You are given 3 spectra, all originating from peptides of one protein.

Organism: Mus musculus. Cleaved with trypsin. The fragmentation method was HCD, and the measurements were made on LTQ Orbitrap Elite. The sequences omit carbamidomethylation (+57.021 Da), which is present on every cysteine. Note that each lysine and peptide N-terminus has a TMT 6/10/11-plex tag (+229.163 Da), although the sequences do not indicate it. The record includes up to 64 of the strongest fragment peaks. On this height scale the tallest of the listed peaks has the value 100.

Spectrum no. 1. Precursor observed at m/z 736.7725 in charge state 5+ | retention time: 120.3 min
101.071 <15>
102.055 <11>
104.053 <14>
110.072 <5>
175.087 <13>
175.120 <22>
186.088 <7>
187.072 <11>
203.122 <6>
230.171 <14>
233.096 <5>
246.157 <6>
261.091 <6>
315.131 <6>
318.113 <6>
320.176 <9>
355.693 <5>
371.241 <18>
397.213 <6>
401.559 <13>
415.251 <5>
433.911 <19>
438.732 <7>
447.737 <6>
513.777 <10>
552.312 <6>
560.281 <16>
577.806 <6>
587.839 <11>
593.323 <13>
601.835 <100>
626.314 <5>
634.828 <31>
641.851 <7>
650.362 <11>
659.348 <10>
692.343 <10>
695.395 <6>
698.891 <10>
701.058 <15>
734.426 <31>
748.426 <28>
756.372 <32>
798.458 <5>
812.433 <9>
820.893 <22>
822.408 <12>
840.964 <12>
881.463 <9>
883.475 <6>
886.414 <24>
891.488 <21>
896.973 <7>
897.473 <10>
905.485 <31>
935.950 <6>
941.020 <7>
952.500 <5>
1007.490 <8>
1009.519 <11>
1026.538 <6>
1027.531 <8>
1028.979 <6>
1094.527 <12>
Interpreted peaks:
175.120: y1
371.241: y3
513.777: y10^2
577.806: y11^2
634.828: y12^2
692.343: y13^2
756.372: y15^2
820.893: y16^2
886.414: y17^2
935.950: y18^2
1028.979: y20^2
601.835: b8^2
401.559: b8^3
650.362: b9^2
433.911: b9^3
698.891: b10^2
748.426: b11^2
840.964: b13^2
905.485: b14^2
695.395: y6-17
881.463: y8-17
952.500: y9-17
1009.519: y10-17
626.314: y12-17^2
593.323: b8-17^2
641.851: b9-17^2
896.973: b14-17^2
186.088: int QG
187.072: int GE
233.096: int ME-28
261.091: int ME
315.131: int QGE
318.113: int MEG
101.071: immonium Q
102.055: immonium E
104.053: immonium M
230.171: tag ion
897.473: b14-17^2 isotope
Ranking:
1. ARRPQYSNPPVQGEVMEGADNQGAGEQGRPVR: 0.99

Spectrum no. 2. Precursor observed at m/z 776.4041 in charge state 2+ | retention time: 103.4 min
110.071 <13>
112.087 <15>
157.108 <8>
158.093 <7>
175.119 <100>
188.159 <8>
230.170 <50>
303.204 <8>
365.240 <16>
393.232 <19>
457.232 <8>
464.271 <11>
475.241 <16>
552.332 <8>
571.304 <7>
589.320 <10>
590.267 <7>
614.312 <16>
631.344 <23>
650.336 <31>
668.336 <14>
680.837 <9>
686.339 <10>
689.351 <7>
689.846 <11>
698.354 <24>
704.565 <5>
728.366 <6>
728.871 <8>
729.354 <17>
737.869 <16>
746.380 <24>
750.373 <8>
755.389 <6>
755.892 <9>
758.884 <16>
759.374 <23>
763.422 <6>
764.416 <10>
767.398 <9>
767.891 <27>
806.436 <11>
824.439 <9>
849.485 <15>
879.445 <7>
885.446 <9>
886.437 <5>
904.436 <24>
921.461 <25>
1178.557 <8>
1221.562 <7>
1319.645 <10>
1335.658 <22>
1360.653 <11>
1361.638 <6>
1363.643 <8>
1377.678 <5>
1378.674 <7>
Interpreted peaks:
175.119: y1
631.344: y4
746.380: y5
393.232: b1
464.271: b2
650.336: b4
806.436: b5
921.461: b6
1221.562: b8
1377.678: b9
689.351: b9^2
157.108: y1-18
158.093: y1-17
614.312: y4-17
729.354: y5-17
885.446: y6-17
904.436: b6-17
1360.653: b9-17
680.837: b9-17^2
365.240: a1
767.398: parent-18^2
767.891: parent-17^2
457.232: int HYR
110.071: immonium H
112.087: immonium R-17
230.170: tag ion
1378.674: b9 isotope
Ranking:
1. YAADRN(deam)HYRR: 0.99

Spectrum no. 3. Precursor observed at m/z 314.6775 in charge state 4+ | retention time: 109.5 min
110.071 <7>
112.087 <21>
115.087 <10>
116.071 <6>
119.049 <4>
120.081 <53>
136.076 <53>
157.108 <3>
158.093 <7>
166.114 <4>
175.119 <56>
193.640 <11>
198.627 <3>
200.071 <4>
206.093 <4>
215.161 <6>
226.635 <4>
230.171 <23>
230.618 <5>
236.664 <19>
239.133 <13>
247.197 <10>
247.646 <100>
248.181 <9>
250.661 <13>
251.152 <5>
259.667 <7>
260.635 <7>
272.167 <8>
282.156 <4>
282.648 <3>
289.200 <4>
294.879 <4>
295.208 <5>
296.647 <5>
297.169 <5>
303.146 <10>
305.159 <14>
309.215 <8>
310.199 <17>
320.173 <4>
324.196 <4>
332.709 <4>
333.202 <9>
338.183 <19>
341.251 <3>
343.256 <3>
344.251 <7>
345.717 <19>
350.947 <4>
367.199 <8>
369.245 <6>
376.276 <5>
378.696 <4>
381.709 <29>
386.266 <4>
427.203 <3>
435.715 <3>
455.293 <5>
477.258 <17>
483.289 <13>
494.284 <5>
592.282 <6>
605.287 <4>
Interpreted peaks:
175.119: y1
166.114: y2^2
494.284: y3
247.646: y3^2
305.159: y4^2
378.696: y5^2
435.715: y6^2
193.640: b1^2
250.661: b2^2
324.196: b3^2
381.709: b4^2
157.108: y1-18
158.093: y1-17
477.258: y3-17
239.133: y3-17^2
592.282: y4-17
296.647: y4-17^2
427.203: y6-17^2
483.289: b2-17
320.173: int YR
112.087: immonium R-17
120.081: immonium F
136.076: immonium Y
230.171: tag ion
Ranking:
1. RNFN(deam)YRR: 0.99

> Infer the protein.
Y-box-binding protein 1 (Ybx1, P62960).

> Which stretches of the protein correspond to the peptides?
YAADRNHYRR (136-145), ARRPQYSNPPVQGEVMEGADNQGAGEQGRPVR (201-232), RNFNYRR (281-287).

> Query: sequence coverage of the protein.
Coverage by residue: 49 of 322 (15%).